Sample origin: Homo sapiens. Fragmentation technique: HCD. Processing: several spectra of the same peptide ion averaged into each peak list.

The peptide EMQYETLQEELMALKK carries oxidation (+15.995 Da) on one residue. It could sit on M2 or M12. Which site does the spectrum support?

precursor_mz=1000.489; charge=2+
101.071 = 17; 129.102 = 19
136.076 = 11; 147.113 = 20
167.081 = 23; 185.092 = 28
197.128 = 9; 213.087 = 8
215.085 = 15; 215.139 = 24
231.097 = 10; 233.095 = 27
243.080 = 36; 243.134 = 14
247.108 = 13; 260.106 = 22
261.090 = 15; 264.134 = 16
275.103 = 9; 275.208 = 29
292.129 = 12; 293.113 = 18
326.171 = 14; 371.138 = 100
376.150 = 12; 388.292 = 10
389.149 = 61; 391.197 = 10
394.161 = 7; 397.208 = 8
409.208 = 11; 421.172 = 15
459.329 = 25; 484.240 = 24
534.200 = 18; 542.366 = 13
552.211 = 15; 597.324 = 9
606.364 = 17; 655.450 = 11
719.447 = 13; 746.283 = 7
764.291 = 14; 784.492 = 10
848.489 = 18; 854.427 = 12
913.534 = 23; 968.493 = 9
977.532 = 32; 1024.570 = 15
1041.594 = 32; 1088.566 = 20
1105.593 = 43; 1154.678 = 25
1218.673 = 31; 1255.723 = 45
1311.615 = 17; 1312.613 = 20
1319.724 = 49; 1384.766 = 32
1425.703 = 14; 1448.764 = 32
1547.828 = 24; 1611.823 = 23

It is M12, and not M2, that fits b3 at 389.149, y9 at 1105.593 and y11 at 1319.724. M12 bears the modification, and the peptide is EMQYETLQEELM(ox)ALKK.

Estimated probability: 0.99
Fragment ions: y1 at 147.113, y2 at 275.208, y3 at 388.292, y4 at 459.329, y5 at 606.364, y6 at 719.447, y7 at 848.489, y8 at 977.532, y9 at 1105.593, y10 at 1218.673, y11 at 1319.724, y12 at 1448.764, y13 at 1611.823, b2 at 261.090, b3 at 389.149, b4 at 552.211, y1-H2O at 129.102, y5-CH4SO at 542.366, y6-CH4SO at 655.450, y7-CH4SO at 784.492, y8-CH4SO at 913.534, y9-CH4SO at 1041.594, y9-NH3 at 1088.566, y10-CH4SO at 1154.678, y11-CH4SO at 1255.723, y12-CH4SO at 1384.766, y13-CH4SO at 1547.828, b2-H2O at 243.080, b3-H2O at 371.138, b4-H2O at 534.200, b6-H2O at 764.291, a2 at 233.095, p-CH4SO++ at 968.493, int. TL-H2O at 197.128, int. ET-H2O at 213.087, int. TL at 215.139, int. ET at 231.097, int. EL at 243.134, int. MQ at 260.106, int. QY-CO at 264.134, int. YE-H2O at 275.103, int. QY at 292.129, int. YE at 293.113, int. YET-H2O at 376.150, int. YET at 394.161, int. QYE at 421.172, immonium Q at 101.071, immonium Y at 136.076